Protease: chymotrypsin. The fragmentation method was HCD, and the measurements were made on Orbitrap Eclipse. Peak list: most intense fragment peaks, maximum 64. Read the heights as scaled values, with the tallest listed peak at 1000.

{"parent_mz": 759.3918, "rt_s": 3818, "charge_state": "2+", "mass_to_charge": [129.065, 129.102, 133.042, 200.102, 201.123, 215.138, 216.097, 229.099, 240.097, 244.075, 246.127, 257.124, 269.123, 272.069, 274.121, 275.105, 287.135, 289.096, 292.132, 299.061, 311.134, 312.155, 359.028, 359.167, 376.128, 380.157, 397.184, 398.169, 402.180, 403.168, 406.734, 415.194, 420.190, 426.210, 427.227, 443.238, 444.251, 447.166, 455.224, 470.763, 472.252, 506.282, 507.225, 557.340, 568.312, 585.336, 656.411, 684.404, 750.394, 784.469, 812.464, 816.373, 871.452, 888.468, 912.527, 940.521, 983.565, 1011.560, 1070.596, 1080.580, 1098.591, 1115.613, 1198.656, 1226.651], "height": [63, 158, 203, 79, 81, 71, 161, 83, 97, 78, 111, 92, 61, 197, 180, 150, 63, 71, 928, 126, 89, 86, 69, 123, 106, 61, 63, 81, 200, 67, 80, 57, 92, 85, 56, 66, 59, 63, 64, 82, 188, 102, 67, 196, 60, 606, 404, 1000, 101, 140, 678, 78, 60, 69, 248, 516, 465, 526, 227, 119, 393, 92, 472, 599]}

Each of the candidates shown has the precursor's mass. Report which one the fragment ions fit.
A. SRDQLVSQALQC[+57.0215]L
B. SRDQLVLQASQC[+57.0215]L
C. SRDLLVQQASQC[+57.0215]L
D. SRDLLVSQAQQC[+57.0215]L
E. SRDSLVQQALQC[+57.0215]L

Answer: C

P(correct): 99%
Labelled peaks: 133.04 Imm-C(cam) | 200.10 int(QA) | 216.10 int(SQ) | 257.12 int(QQ) | 269.12 int(QAS-H2O) | 274.12 y2-H2O | 287.14 int(QAS) | 289.10 int(QC[+57.0215]) | 292.13 y2 | 359.17 b3 | 376.13 int(SQC[+57.0215]) | 402.18 y3-H2O | 403.17 y3-NH3 | 406.73 b7++ | 415.19 int(QQAS) | 420.19 y3 | 427.23 int(VQQA) | 447.17 int(ASQC[+57.0215]) | 455.22 b4-NH3 | 470.76 b8++ | 472.25 b4 | 506.28 b9++ | 507.23 y4 | 557.34 a5 | 568.31 b5-NH3 | 585.34 b5 | 656.41 a6 | 684.40 b6 | 784.47 a7 | 812.46 b7 | 816.37 y7-H2O | 912.53 a8 | 940.52 b8 | 983.57 a9 | 1011.56 b9 | 1070.60 a10 | 1080.58 b10-H2O | 1098.59 b10 | 1198.66 a11 | 1226.65 b11